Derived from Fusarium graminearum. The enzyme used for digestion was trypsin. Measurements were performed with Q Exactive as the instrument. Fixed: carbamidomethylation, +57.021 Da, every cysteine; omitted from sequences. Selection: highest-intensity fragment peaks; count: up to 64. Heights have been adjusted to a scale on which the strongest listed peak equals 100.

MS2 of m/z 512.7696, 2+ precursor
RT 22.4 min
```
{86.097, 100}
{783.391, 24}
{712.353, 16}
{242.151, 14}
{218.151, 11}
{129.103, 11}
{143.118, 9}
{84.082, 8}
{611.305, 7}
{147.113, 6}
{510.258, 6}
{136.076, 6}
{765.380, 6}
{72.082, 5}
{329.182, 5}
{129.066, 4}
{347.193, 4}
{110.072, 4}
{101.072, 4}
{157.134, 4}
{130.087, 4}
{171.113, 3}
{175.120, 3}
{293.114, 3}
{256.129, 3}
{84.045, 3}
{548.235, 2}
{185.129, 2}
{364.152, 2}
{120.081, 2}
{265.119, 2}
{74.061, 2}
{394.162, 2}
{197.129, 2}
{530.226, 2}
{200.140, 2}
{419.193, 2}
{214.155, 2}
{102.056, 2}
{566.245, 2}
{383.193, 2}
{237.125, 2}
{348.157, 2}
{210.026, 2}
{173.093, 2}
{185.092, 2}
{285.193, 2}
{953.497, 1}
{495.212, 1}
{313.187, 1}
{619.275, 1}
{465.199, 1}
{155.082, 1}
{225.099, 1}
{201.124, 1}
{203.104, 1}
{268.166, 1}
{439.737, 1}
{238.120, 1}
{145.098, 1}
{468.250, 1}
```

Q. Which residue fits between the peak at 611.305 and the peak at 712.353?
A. The step is 101.048; threonine (T) has residue mass 101.048 and matches it.

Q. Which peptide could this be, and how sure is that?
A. {"AGIATTYEAK": 0.99}

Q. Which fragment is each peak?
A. 86.097 Imm-L/I, 783.391 y7, 712.353 y6, 242.151 b3, 218.151 y2, 129.103 y1-H2O, 143.118 int(GI-CO), 84.082 Imm-K-NH3, 611.305 y5, 147.113 y1, 510.258 y4, 136.076 Imm-Y, 765.380 y7-H2O, 329.182 y3-H2O, 129.066 b2, 347.193 y3, 101.072 a2, 157.134 int(IA-CO), 130.087 y1-NH3, 171.113 int(GI), 293.114 int(YE), 84.045 Imm-E-H2O, 185.129 int(IA), 364.152 int(YEA), 265.119 int(TY), 74.061 Imm-T, 394.162 int(TYE), 200.140 y2-H2O, 214.155 a3, 102.056 Imm-E, 383.193 y7-H2O++, 237.125 int(TY-CO), 173.093 int(AT), 185.092 int(TT-H2O), 285.193 a4, 953.497 y9, 495.212 int(TTYE), 313.187 b4, 465.199 int(TYEA), 155.082 int(AT-H2O), 201.124 y2-NH3, 203.104 int(TT), 439.737 y8-H2O++, 145.098 int(AT-CO), 468.250 y9-H2O++

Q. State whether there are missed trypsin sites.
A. Count: 0.

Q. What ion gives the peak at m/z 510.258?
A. Assignment for m/z 510.258: y4, i.e. the last 4 residues (YEAK), charge 1+.